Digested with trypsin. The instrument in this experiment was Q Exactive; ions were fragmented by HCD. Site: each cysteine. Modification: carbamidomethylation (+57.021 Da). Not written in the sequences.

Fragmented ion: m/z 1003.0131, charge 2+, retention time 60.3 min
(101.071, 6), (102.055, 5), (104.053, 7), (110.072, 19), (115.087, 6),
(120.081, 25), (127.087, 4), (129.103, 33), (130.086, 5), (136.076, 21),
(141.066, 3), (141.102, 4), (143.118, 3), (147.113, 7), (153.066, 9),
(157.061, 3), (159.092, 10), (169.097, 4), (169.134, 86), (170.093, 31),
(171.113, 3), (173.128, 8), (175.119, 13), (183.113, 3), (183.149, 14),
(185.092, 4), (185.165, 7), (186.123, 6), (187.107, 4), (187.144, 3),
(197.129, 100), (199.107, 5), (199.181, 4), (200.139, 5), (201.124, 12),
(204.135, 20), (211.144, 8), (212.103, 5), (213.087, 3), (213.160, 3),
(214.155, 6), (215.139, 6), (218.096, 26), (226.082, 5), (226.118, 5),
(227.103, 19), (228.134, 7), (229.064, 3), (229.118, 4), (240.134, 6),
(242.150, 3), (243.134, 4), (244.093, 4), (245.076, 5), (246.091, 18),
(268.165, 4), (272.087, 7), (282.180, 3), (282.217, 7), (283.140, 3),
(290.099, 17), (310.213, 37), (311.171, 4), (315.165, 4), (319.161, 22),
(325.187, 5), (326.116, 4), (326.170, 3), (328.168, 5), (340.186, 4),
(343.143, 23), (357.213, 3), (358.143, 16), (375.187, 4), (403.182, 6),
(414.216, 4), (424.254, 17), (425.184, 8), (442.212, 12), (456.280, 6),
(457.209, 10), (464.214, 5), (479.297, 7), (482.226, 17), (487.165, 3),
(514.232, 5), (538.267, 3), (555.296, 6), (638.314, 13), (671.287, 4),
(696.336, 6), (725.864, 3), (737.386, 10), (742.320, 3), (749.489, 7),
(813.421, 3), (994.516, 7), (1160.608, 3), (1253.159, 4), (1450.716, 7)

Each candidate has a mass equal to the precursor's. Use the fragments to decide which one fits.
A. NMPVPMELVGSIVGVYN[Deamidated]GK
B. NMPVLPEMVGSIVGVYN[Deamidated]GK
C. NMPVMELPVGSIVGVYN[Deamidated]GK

NMPVLPEMVGSIVGVYN[Deamidated]GK, option B. In terms of matched b and y ions, the counts are 10 for A, 13 for B and 10 for C.

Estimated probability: 99%
Labelled peaks:
102.055	imm. E
104.053	imm. M
129.103	y1-H2O
130.086	y1-NH3
136.076	imm. Y
147.113	y1
186.123	y2-H2O
187.107	y2-NH3
204.135	y2
218.096	a2
229.064	b2-NH3
246.091	b2
310.213	PVL internal
319.161	y3
326.116	b3-NH3
328.168	MPV internal
340.186	LPE internal
343.143	b3
357.213	VGSI internal
358.143	PEM internal
414.216	a4
425.184	b4-NH3
442.212	b4
457.209	PEMV internal
464.214	y4-H2O
482.226	y4
514.232	PEMVG internal
538.267	b5-NH3
555.296	b5
638.314	y6
725.864	y14^2+
737.386	y7
994.516	y10
1450.716	y14